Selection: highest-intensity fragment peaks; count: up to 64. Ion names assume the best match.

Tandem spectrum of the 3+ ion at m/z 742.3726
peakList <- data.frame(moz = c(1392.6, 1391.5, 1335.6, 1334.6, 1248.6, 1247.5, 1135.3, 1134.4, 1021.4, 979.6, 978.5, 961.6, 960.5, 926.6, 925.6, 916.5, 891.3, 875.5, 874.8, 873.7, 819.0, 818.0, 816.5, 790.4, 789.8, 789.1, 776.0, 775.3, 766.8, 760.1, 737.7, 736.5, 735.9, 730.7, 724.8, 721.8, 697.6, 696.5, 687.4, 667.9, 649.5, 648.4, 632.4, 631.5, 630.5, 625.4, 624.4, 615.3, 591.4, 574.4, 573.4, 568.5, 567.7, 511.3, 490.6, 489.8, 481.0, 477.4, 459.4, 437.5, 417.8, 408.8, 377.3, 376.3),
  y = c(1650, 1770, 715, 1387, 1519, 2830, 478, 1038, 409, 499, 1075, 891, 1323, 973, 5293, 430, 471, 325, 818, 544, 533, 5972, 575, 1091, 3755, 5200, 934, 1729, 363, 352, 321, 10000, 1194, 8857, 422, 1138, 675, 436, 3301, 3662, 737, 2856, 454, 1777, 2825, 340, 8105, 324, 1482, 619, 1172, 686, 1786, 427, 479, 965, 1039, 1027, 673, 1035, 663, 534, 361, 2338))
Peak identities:
* 376.3 = y1+ +K[TMT6plex]
* 477.4 = y2+ +T
* 591.4 = y3+ +N
* 417.8 = y5++ +QD
* 978.5 = y7+ +SG
* 489.8 = y7++
* 1134.4 = b7+
* 567.7 = b7++
* 1247.5 = b8+ +L
* 624.4 = b8++
* 1334.6 = b9+ +S
* 667.9 = b9++
* 1391.5 = b10+ +G
* 696.5 = b10++
* 818.0 = b12++ +QD
* 874.8 = b13++ +N
* 925.6 = b14++ +T
* 573.4 = y3-H2O+
* 960.5 = y7-H2O+
* 615.3 = b8-H2O++
* 687.4 = b10-H2O++
* 916.5 = b14-H2O++
* 736.5 = p-H2O+++
* 377.3 = y1+ isotope
* 961.6 = y7-H2O+ isotope
* 979.6 = y7+ isotope
* 1135.3 = b7+ isotope
* 1248.6 = b8+ isotope
* 1335.6 = b9+ isotope
* 1392.6 = b10+ isotope
Call: [Acetyl]-MK[TMT6plex]MEDMPLSGQDNTK[TMT6plex]
Chance of being right: 95%
PTMs: acetylation on the N-terminus, a TMT 6/10/11-plex tag on K2 and a TMT 6/10/11-plex tag on K15; Formula: C87[13C]8H159N21[15N]2O31S3; Calculated monoisotopic mass: 2224.0944 Da; Mass error: +0.7 ppm; Share of listed intensity explained: 59%; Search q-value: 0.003; From protein: Ataxin-7-like protein 3 (atxn7l3a, A0A671YNY4); Residues: 1-15; Order not shown by the fragments: M1-P7, Q11-D12

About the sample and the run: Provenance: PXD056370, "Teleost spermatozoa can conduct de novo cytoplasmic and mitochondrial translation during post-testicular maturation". The analysed material came from Sparus aurata. Protease used: trypsin. Note that fragmentation was by CID. Fragment masses are of low resolution, good to about 0.5 m/z.